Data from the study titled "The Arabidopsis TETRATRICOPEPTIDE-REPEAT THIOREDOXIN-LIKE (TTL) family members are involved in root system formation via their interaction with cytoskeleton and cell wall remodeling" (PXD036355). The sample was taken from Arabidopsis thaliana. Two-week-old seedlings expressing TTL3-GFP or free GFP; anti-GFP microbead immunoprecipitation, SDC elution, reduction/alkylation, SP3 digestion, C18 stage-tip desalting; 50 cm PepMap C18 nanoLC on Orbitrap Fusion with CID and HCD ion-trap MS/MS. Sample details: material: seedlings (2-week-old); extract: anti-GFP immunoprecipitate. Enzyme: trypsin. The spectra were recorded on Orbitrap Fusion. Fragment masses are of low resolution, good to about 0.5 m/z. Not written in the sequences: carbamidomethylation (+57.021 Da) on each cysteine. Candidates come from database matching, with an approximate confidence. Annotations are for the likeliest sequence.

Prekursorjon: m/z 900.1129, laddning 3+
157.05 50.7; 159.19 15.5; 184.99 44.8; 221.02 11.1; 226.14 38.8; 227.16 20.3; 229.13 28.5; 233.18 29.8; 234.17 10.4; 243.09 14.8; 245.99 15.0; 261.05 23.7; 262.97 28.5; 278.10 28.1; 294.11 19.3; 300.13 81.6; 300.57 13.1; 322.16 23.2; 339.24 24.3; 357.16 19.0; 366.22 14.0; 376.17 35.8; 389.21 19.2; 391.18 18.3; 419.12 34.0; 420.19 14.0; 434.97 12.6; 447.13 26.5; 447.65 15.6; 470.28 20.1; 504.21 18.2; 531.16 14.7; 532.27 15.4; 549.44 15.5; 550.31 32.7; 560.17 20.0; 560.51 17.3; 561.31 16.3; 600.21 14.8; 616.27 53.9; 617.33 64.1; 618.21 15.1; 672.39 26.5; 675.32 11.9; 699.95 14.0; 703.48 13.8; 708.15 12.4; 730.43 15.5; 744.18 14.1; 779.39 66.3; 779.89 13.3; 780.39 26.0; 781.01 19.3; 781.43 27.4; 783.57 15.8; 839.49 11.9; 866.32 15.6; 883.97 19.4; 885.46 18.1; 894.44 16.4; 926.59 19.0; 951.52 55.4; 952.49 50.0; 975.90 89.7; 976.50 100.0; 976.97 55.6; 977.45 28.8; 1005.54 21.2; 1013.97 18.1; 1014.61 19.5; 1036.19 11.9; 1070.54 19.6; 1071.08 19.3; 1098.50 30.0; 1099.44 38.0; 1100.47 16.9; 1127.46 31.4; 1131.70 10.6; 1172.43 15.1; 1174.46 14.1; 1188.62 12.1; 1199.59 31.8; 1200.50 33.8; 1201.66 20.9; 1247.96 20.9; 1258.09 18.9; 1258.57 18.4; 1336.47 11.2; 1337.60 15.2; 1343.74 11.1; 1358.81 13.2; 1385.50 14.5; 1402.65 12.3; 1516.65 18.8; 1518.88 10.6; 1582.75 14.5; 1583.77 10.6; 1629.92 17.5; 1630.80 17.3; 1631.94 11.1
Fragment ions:
- 157.05: a2
- 184.99: b2
- 278.10: y2
- 300.13: b3
- 391.18: y3
- 447.13: b4
- 532.27: a5
- 616.27: y5
- 699.95: b12 2+
- 730.43: b7
- 779.39: y6
- 883.97: y15 2+
- 894.44: y7
- 951.52: y8
- 975.90: y16-H2O 2+
- 1013.97: y17 2+
- 1098.50: y9
- 1199.59: y10
- 1200.50: y20 2+
- 1258.09: y21 2+
- 1516.65: y13
- 1582.75: b14-H2O
- 1583.77: b14-H2O 13C
Plausible peptides:
* ALDFILGW[Oxidation]HLDTTTFGDYPQIMK: 0.60
Measured neutral mass: 2697.317 Da